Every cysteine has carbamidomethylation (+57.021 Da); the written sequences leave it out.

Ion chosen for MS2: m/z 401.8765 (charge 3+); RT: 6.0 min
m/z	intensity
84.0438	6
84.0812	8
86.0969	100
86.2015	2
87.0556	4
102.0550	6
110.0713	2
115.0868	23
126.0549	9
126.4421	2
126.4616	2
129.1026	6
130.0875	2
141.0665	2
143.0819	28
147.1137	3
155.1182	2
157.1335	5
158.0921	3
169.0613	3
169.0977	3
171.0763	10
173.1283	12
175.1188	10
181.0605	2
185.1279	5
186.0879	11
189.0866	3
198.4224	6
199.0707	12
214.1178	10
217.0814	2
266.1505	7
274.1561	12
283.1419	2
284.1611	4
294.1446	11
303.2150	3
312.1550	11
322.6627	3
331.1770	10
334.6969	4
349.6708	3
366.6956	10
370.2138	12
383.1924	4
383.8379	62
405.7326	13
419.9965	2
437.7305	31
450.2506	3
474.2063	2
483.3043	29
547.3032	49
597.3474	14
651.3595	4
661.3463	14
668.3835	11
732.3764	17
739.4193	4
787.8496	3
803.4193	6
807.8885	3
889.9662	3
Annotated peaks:
mz,ion
175.1188,y1 +R
303.2150,y2 +K
450.2506,y3 +M(ox)
547.3032,y4 +P
274.1561,y4++
661.3463,y5 +N
331.1770,y5++
732.3764,y6 +A
366.6956,y6++
803.4193,y7 +A
437.7305,y8++ +A
217.0814,b2 +ES
158.0921,y1-NH3
483.3043,y4-CH4SO
597.3474,y5-CH4SO
322.6627,y5-NH3++
668.3835,y6-CH4SO
334.6969,y6-CH4SO++
739.4193,y7-CH4SO
405.7326,y8-CH4SO++
199.0707,b2-H2O
312.1550,b3-H2O
383.1924,b4-H2O
102.0550,a1
189.0866,a2
115.0868,internal AA-CO
143.0819,internal AA
157.1335,internal IA-CO
185.1279,internal IA
186.0879,internal AN
214.1178,internal AAA
283.1419,internal ANP
84.0438,Imm-E-H2O
84.0812,Imm-K-NH3
86.0969,Imm-L/I
87.0556,Imm-N
First choice: ESIAAANPM(ox)KR (confidence 99%)
PTMs: oxidation on M9; Calculated mass: 1202.6078 Da; Precursor error: -0.1 ppm; Explained intensity: 72%; Bonds covered: 9 of 10; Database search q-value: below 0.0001; Protein match: NADPH-dependent beta-ketoacyl reductase (RhlG) (SMACR_02554, A0A8S8ZGK9); Location: 229-239; Taxon: Sordaria macrospora; Measured neutral mass: 1202.608 Da; Residues whose order the peaks leave open: E1-S2

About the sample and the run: organism=Sordaria macrospora. The enzyme used for digestion was trypsin.